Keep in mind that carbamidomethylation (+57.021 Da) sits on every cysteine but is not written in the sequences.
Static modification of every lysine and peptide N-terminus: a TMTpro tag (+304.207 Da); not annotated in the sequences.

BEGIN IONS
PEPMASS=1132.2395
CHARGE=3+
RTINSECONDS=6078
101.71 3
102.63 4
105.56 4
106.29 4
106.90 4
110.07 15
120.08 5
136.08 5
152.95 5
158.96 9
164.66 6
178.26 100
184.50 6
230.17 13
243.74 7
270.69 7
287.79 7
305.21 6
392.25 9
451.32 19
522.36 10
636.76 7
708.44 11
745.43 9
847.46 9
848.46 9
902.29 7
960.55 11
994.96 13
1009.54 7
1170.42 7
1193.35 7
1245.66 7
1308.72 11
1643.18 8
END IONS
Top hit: SNGGNLLCAVDESNDHVLSVWDWAK
Confidence: good, 90%
Mods: only the fixed ones
Elemental formula: C136[13C]14H230N36[15N]4O47S
Monoisotopic mass: 3393.6909 Da
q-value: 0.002
Taxon: Mus musculus
Neutral mass: 3393.697 Da
Order not fixed by the main ion series: N2-L6, C8-V20, W21-D22
Fragment matches:
110.07 → imm. H
305.21 → intact tag
392.25 → b(1)
451.32 → y(1)
522.36 → y(2)
708.44 → y(3)
847.46 → b(6)
848.46 → b(6) isotope
960.55 → b(7)
1009.54 → y(5)

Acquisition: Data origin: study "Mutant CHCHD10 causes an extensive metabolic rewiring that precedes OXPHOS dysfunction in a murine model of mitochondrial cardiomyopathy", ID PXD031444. The sample is from Mus musculus. Sample details: material: heart. Peptides were generated by digestion with trypsin. Peptides were fragmented with HCD and the spectra were recorded on Orbitrap Fusion Lumos.